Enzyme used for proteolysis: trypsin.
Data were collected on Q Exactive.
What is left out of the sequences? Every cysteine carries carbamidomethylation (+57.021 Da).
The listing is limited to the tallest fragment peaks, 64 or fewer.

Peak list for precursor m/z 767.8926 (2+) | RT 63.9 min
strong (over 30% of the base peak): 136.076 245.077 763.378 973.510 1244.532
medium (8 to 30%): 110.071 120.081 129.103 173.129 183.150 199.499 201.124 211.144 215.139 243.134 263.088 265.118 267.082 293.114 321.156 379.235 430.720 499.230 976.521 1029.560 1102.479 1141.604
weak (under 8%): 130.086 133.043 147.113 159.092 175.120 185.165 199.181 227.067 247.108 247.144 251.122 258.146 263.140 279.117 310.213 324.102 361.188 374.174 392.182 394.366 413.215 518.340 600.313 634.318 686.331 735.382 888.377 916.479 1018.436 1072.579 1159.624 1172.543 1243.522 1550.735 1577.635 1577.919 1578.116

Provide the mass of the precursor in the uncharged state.
The expression (m/z − 1.00728) × 2 evaluates to 1533.771 Da.

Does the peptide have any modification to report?
No, there is none to report.

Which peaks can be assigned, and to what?
| m/z | ion |
|---|---|
| 263.088 | y2 |
| 600.313 | b5 |
| 763.378 | b6 |
| 430.720 | b7++ |
| 973.510 | b8 |
| 1072.579 | b9 |
| 1159.624 | b10 |
| 245.077 | y2-H2O |
| 1141.604 | b10-H2O |
| 735.382 | a6 |
| 310.213 | internal PIV |
| 136.076 | immonium Y |
| 159.092 | immonium W |

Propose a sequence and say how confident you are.
KWVDAYPIVSIED
Certainty: almost certain, 99%

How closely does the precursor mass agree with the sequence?
From the calculated m/z, 767.8930, an error of -0.6 ppm follows.